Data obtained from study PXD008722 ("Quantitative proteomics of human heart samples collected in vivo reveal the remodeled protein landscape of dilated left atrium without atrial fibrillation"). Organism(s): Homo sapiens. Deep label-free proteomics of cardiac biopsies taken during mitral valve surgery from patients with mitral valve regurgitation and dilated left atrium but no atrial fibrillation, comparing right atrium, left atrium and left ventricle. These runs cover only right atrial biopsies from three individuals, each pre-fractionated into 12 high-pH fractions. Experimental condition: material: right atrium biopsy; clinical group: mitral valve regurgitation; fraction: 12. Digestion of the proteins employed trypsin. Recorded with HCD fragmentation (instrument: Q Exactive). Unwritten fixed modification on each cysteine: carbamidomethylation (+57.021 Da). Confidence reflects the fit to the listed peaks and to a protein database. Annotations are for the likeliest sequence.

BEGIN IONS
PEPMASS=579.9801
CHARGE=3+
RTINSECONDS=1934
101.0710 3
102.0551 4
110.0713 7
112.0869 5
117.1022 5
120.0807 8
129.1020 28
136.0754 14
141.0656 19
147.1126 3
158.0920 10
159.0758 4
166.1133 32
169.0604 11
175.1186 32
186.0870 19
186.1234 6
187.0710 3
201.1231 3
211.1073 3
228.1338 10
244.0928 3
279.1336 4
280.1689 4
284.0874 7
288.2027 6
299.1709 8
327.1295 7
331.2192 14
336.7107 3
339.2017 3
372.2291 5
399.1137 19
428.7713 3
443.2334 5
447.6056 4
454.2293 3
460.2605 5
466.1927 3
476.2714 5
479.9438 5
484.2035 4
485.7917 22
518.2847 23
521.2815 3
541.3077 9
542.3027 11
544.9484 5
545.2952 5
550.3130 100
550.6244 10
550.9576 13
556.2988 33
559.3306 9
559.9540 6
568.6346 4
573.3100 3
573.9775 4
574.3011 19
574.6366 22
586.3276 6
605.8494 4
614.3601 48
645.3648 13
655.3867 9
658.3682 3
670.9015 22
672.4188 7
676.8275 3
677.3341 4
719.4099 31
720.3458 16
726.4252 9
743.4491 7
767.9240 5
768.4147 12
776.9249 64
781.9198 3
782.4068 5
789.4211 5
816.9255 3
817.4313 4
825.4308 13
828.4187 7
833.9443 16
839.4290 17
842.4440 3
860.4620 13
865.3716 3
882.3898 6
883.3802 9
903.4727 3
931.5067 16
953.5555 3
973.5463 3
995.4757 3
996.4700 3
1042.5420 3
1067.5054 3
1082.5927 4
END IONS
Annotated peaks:
y(9)^2: 550.31
y(13)^2: 776.92
y(10)^2: 614.36
y(14)^3: 556.30
y(1): 175.12
y(2)^2: 166.11
y(12)^2: 719.41
y(13)^3: 518.28
y(8)^2: 485.79
prec-NH3^3 iso1: 574.64
y(11)^2: 670.90
b(2): 186.09
prec-NH3^3: 574.30
y(14)^2: 833.94
y(2): 331.22
y(14)-NH3^2: 825.43
y(13)-NH3^2: 768.41
b(2)-NH3: 169.06
y(4)-NH3: 542.30
internal-NI: 228.13
a(2): 158.09
y(4): 559.33
y(5)-NH3: 655.39
y(6)-NH3: 726.43
y(9)-H2O^2: 541.31
internal-NIA: 299.17
y(5): 672.42
b(3)-NH3: 284.09
y(6): 743.45
b(8): 882.39
y(3)-NH3: 443.23
y(3): 460.26
immonium R-NH3: 112.09
b(14)^2: 782.41
y(6)^2: 372.23
y(13)-H2O^2: 767.92
y(12)^3: 479.94
y(9)-NH3: 1082.59
y(10)-NH3^2: 605.85
y(4)^2: 280.17
prec-H2O^3: 573.98
immonium E: 102.06
internal-DD[-18.0106]LK: 454.23
internal-EN: 244.09
internal-D[-18.0106]L: 211.11
y(8)-NH3: 953.56
y(5)^2: 336.71
y(7)^2: 428.77
internal-D[-18.0106]LK: 339.20
b(8)-NH3: 865.37
b(9): 995.48
Peptide matches:
1. ANDD[-18.0106]LKENIAIVERR: 0.90
Modified residues: dehydration on D4
Elemental formula: C73H124N24O25
Theoretical neutral mass: 1736.9169 Da
Bond coverage: 14 of 14
Precursor neutral mass: 1736.918 Da
Residues the ladder does not order: none